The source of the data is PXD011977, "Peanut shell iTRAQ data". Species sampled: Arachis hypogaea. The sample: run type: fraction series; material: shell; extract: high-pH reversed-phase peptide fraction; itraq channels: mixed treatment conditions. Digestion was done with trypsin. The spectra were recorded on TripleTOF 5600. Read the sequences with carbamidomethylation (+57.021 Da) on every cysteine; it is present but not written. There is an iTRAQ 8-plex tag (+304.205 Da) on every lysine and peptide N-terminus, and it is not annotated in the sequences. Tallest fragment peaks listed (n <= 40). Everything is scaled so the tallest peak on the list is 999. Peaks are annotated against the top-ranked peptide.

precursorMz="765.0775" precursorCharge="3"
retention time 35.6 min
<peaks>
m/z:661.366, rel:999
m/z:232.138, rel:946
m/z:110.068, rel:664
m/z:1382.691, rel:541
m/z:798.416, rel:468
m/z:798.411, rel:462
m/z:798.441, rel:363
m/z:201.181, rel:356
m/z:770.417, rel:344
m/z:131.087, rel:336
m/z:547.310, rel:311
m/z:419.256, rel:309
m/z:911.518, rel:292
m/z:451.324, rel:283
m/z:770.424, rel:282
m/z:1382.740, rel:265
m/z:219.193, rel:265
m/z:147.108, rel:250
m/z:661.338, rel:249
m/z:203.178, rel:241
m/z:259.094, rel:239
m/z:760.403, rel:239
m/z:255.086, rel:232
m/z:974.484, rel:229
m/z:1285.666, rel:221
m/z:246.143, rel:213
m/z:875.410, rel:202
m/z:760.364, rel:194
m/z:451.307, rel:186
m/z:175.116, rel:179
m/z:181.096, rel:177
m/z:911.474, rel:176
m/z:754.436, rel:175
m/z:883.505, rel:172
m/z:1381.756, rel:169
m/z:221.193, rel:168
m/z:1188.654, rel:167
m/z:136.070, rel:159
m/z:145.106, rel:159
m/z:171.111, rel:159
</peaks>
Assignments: y1 at 175.12 | y2 at 232.14 | y6 at 760.36 | y7 at 875.41 | y8 at 974.48 | y11 at 1285.67 | y12 at 1382.69 | b1 at 419.26 | b2 at 547.31 | b3 at 661.37 | b4 at 798.42 | b5 at 911.52 | b8-H2O at 1188.65 | a4 at 770.42 | a5 at 883.51
Best candidate: NQNHLPPTLVDLNWN[+0.9840]GR (98%)
Modified residues: deamidation on N15; Backbone bonds with an ion: 11 of 16; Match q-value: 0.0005; Observed mass: 2292.211 Da; Order not shown by the fragments: P7-L9, L12-N15